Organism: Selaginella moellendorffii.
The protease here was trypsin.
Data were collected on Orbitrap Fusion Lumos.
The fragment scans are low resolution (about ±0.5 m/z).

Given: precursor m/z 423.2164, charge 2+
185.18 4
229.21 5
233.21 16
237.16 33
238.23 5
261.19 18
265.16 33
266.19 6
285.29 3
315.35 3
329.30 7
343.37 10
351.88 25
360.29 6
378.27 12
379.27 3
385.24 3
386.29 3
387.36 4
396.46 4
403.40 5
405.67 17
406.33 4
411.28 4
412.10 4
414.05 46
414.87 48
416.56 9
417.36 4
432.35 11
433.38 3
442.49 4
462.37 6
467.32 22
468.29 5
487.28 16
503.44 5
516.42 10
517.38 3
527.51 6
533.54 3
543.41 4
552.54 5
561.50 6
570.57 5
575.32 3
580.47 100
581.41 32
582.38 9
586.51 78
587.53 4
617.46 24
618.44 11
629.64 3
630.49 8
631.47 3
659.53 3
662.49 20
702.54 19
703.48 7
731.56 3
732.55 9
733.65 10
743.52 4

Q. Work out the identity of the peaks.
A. a3 315.35, b3 343.37, b4-H2O 396.46, y3 432.35, y3 13C 433.38, y4 503.44, y5 617.46, y5 13C 618.44, y6 732.55

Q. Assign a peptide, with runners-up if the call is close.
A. IDNAWAR [probable]

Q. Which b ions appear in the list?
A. b3.